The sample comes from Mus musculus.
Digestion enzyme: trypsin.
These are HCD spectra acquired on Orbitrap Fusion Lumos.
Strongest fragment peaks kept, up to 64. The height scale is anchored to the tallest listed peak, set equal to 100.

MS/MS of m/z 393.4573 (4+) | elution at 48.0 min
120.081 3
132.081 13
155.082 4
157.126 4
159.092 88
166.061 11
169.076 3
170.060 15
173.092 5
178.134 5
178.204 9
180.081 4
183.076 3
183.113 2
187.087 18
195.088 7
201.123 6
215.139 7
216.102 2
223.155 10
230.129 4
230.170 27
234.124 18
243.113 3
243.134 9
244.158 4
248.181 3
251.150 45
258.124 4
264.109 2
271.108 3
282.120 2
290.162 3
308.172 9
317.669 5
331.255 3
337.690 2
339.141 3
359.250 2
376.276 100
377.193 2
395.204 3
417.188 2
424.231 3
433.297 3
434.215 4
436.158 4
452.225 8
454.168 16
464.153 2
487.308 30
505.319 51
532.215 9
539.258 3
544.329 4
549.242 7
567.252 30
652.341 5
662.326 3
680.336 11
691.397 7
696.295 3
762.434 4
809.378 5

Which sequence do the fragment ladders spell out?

The 4+ precursor ion, m/z 393.4573, has neutral mass 1569.800 Da.

From a start of water plus a proton (19.018), the y ions read from the C-terminal end:
y1 376.276: +357.258 = K(+229.16)
y2 505.319: +129.043 = E
y3 691.397: +186.078 = W
y4 762.434: +71.037 = A
Last y -> MH+ (whole peptide): 808.37 = a gap of unknown composition

b ladder from the N-terminus, baseline proton = 1.007:
b2 251.150: +250.143 = a gap, perhaps H + L/I
b3 308.172: +57.022 = G
b4 395.204: +87.032 = S
b5 452.225: +57.021 = G
b6 567.252: +115.027 = D
b7 680.336: +113.084 = L/I
b8 809.378: +129.042 = E

That gives <250.143>GSGDLEAWEK(+229.16); these steps do not settle the rest. Leu and Ile weigh the same, so both are written L.

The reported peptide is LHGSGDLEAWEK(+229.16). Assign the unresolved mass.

- LH: calculated 250.143, observed 250.143
Whole peptide: calculated 1569.799 Da, measured 1569.800.

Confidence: very high, 99%
Fragment annotation:
- 376.28: y1 +K(+229.16)
- 505.32: y2 +E
- 691.40: y3 +W
- 762.43: y4 +A
- 251.15: b2 +LH
- 308.17: b3 +G
- 395.20: b4 +S
- 452.23: b5 +G
- 567.25: b6 +D
- 680.34: b7 +L
- 809.38: b8 +E
- 359.25: y1-NH3
- 487.31: y2-H2O
- 244.16: y2-H2O 2+
- 337.69: y3-NH3 2+
- 290.16: b3-H2O
- 377.19: b4-H2O
- 434.22: b5-H2O
- 549.24: b6-H2O
- 662.33: b7-H2O
- 223.16: a2
- 424.23: a5
- 539.26: a6
- 652.34: a7
- 195.09: internal HG
- 215.14: internal LE-CO
- 230.13: internal AW-CO
- 243.13: internal LE
- 258.12: internal AW
- 264.11: internal HGS-H2O
- 282.12: internal HGS
- 339.14: internal HGSG
- 159.09: immonium W
- 230.17: intact tag